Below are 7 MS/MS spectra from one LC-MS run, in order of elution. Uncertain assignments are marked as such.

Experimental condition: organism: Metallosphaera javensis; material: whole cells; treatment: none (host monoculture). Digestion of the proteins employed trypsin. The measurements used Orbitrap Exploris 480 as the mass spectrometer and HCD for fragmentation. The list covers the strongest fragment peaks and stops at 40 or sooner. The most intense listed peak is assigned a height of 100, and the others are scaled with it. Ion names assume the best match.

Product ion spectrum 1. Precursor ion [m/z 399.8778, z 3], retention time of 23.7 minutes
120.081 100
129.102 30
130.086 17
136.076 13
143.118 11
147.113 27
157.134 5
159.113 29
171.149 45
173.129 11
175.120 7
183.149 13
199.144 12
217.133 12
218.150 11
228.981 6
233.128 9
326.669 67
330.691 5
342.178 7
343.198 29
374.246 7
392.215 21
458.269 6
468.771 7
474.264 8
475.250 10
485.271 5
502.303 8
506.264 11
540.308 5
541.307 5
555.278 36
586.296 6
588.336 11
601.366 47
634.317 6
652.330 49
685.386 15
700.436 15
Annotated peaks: {"147.113": "y1 +K", "218.150": "y2 +A", "159.113": "y3++ +V", "506.264": "y8++", "129.102": "y1-H2O", "130.086": "y1-NH3", "474.264": "y8-CH4SO++", "120.081": "immonium F"}
Proposed peptide: SVK(me)EM(ox)FEVAK
Confidence: 0.60
Competing matches: SVKE(me)M(ox)FEVAK (0.20); SVKEM(ox)FE(me)VAK (0.10)

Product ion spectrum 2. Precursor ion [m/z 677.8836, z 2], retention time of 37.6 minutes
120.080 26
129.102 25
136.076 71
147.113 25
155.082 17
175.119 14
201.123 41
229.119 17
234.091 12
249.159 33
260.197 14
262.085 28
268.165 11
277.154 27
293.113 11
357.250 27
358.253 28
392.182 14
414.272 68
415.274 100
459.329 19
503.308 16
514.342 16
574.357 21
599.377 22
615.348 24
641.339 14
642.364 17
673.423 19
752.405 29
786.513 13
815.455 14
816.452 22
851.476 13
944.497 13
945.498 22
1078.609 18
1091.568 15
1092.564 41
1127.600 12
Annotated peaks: {"147.113": "y1 +K", "260.197": "y2 +I", "459.329": "y4 +GK(me)", "574.357": "y5 +D", "673.423": "y6 +V", "786.513": "y7 +I", "1078.609": "y9 +YE", "277.154": "b2 +LY", "129.102": "y1-H2O", "249.159": "a2", "136.076": "immonium Y"}
Proposed peptide: LYYEIVDGK(me)IK
Confidence: 0.85
Competing matches: none found
Mods: methylation on K9
Elemental formula: C65H103N13O18
Theoretical neutral mass: 1353.7544 Da
Explained intensity: 29%
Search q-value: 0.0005

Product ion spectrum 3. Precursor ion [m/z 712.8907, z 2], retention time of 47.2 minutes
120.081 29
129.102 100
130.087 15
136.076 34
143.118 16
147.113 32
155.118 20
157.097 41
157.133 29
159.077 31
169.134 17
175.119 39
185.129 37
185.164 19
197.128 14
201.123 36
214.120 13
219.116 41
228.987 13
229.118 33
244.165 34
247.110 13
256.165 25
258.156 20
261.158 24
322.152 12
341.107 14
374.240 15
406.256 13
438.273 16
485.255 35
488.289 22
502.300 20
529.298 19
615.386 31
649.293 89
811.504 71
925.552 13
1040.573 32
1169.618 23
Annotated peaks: {"147.113": "y1 +K", "261.158": "y2 +N", "374.240": "y3 +I", "502.300": "y4 +Q", "615.386": "y5 +L", "811.504": "y7 +PV", "406.256": "y7++", "925.552": "y8 +N", "1040.573": "y9 +N(deam)", "1169.618": "y10 +E", "157.097": "b2 +GV", "256.165": "b3 +V", "130.087": "y1-NH3", "129.102": "a2", "438.273": "internal PVLQ"}
Proposed peptide: GVVEN(deam)NPVLQINK
Confidence: 0.95
Competing matches: none found
Mods: deamidation on N5
Elemental formula: C62H105N17O21
Theoretical neutral mass: 1423.7671 Da
Explained intensity: 41%
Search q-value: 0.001

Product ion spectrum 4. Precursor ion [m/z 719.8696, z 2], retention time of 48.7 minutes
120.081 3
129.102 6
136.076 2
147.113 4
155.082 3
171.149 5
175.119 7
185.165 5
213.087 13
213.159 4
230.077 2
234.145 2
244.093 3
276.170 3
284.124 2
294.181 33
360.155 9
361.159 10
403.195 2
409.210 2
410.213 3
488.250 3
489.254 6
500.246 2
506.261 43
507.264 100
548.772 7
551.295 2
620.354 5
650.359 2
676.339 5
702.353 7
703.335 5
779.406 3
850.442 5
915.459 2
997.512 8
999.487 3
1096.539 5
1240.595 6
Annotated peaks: {"175.119": "y1 +R", "551.295": "y4 +YNV", "650.359": "y5 +V", "779.406": "y6 +E", "850.442": "y7 +A", "997.512": "y8 +F", "1240.595": "y10 +N(deam)Q", "171.149": "a2", "120.081": "immonium F", "136.076": "immonium Y"}
Proposed peptide: VVN(deam)QFAEVYNVR
Confidence: 0.60
Competing matches: VVNQ(deam)FAEVYNVR (0.30)

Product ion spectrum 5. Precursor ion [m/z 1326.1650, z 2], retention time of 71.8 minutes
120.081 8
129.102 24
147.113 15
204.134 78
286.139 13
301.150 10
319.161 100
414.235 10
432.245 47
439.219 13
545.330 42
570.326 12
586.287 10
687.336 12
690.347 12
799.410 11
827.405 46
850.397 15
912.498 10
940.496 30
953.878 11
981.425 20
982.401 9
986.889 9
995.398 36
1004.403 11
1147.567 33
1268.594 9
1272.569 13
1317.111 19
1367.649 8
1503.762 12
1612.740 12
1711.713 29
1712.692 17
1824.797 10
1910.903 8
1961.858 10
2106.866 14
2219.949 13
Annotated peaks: {"147.113": "y1 +K", "439.219": "y3 +YE", "586.287": "y4 +F", "687.336": "y5 +T", "850.397": "y6 +Y", "1147.567": "y9 +PSI", "1367.649": "y11 +GY", "1612.740": "y14 +GGM", "1910.903": "y17 +GIQ", "570.326": "b5", "1503.762": "b15", "129.102": "y1-H2O", "120.081": "immonium F"}
Proposed peptide: DKVNIGLGIQGGMGYPSIYTFYEK isolated at M+1
Confidence: 0.90
Competing matches: none found
Mods: none
Elemental formula: C122H184N28O36S
Theoretical neutral mass: 2649.3149 Da
Explained intensity: 22%
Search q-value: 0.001

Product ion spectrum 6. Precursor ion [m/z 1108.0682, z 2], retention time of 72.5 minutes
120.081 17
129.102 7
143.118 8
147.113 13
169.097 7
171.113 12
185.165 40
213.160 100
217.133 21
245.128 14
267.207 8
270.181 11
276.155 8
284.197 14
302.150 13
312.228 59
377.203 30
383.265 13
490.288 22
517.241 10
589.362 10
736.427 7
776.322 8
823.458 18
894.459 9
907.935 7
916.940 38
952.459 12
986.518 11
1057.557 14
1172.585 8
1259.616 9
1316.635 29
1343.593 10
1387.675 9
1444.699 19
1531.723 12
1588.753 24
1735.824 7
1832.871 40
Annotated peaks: none
Proposed peptide: none found

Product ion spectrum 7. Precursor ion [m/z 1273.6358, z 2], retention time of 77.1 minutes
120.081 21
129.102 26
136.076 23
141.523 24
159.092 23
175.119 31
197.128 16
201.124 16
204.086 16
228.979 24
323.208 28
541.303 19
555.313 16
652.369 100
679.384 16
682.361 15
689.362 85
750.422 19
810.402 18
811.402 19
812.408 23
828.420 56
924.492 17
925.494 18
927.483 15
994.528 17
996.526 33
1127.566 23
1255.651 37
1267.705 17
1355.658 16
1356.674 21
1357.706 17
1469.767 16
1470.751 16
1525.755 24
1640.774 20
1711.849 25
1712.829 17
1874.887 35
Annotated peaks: none
Proposed peptide: unknown